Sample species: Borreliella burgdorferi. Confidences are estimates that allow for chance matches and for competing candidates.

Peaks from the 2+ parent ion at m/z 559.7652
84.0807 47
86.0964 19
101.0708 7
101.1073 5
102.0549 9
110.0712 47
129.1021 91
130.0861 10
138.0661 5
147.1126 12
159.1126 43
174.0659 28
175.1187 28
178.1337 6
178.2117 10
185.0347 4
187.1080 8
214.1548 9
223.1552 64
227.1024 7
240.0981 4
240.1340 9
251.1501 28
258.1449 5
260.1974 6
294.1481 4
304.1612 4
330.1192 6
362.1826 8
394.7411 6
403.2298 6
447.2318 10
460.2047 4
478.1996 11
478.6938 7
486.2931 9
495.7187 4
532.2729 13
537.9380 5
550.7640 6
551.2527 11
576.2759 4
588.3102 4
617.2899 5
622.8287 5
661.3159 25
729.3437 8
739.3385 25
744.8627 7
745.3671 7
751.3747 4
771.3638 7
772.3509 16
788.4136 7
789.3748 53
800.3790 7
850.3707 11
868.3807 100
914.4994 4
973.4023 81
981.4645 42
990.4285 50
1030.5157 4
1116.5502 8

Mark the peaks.
84.0807 (imm. K-NH3), 101.1073 (a(1)), 102.0549 (imm. E), 110.0712 (imm. H), 175.1187 (y(1)), 460.2047 (y(7)++), 495.7187 (y(8)++), 550.7640 (parent-H2O++), 551.2527 (parent-NH3++), 661.3159 (y(5)), 973.4023 (y(8)-NH3), 990.4285 (y(8))

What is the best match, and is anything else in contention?
KAEETTM(ox)HR (confidence 0.99)

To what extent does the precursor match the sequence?
With a calculated m/z of 559.7666, the error comes to -2.5 ppm.

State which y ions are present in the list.
y1, y5, y7 and y8.

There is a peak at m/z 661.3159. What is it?
That peak, m/z 661.3159, is y(5): the last 5 residues (TTMHR), charge 1+.